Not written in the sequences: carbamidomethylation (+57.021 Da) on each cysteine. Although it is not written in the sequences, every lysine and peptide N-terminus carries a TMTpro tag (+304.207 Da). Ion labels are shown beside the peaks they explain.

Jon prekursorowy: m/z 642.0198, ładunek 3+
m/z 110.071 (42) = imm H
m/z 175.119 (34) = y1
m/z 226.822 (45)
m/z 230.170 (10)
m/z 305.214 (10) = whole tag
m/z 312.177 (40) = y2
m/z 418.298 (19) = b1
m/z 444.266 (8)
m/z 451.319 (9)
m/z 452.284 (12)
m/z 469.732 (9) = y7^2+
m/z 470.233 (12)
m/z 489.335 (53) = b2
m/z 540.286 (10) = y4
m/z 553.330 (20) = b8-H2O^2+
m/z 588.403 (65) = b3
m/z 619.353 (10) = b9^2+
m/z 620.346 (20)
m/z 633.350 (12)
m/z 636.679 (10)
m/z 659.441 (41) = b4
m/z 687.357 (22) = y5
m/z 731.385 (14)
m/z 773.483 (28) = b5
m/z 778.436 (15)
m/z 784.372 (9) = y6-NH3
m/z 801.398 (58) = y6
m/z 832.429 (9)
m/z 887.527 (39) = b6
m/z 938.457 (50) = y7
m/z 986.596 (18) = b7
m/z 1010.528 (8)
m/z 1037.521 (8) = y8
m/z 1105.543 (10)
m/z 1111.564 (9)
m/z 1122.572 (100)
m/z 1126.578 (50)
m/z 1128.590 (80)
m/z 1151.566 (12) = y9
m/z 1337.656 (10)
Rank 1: LAVANNVHNFVEHR
Conf.: 99%
Elemental formula: C79[13C]7H135N25[15N]2O23; Calculated mass: 1923.0400 Da; Precursor error: -1.2 ppm; Intensity explained: 57%; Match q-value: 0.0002; Observed mass: 1923.038 Da

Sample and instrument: Protein digestion was performed with trypsin. What were the spectra measured on? Orbitrap Fusion Lumos.